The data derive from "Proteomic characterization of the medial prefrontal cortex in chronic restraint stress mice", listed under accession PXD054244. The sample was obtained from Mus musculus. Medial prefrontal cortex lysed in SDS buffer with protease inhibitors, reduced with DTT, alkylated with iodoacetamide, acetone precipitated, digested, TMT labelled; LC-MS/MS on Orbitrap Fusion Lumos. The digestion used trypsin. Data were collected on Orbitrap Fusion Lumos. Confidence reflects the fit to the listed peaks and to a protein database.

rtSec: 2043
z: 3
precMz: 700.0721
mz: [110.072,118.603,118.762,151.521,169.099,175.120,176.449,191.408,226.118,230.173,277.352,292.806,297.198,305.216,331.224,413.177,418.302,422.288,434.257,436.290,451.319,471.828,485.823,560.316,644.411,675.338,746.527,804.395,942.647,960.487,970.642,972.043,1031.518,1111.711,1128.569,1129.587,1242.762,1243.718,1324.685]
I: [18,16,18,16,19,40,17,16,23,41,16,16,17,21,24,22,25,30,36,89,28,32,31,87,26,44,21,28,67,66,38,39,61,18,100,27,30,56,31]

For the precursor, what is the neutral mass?
M = (m/z − 1.00728) × 3 = 2097.194 Da.

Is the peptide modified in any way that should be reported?
Affirmative: a TMTpro tag on the N-terminus.

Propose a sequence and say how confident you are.
1. [TMTpro]-RVTIPVPAGVEDGQTVR (confidence 0.99)

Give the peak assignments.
[(169.099, "internal PA"), (175.120, "y1"), (226.118, "internal PAG"), (305.216, "intact tag"), (331.224, "b3 2+"), (436.290, "b5 2+"), (485.823, "b6 2+"), (560.316, "y5"), (644.411, "b3-NH3"), (675.338, "y6"), (804.395, "y7"), (942.647, "a6"), (960.487, "y9"), (970.642, "b6"), (1031.518, "y10"), (1128.569, "y11"), (1324.685, "y13")]